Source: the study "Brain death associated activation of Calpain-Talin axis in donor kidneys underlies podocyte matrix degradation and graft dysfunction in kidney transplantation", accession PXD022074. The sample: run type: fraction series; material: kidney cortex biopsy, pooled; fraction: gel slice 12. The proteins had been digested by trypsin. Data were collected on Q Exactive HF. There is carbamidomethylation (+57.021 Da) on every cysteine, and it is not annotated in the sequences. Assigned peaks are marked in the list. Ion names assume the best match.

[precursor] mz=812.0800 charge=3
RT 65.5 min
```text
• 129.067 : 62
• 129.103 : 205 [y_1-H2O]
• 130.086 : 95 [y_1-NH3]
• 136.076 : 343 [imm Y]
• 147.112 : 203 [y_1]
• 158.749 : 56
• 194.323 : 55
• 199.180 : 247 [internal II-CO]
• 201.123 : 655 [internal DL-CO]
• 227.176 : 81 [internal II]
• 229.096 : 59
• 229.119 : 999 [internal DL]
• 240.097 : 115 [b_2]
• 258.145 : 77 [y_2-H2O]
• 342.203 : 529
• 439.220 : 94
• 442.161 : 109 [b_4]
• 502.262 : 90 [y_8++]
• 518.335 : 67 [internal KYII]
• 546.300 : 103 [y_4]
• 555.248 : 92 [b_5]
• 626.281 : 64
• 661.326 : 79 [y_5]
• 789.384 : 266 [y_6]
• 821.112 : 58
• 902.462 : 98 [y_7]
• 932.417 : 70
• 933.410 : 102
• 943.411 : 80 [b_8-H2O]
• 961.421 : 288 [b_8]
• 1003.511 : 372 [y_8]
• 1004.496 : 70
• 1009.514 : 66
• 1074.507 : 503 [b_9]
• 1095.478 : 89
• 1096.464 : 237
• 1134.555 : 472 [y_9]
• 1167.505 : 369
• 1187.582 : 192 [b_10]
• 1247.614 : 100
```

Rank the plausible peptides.
(-17.03)-QQSDLDKYIILMTLQDRNEK
Conf.: confident
Other candidates: -

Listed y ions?
y1, y4, y5, y6, y7, y8 and y9.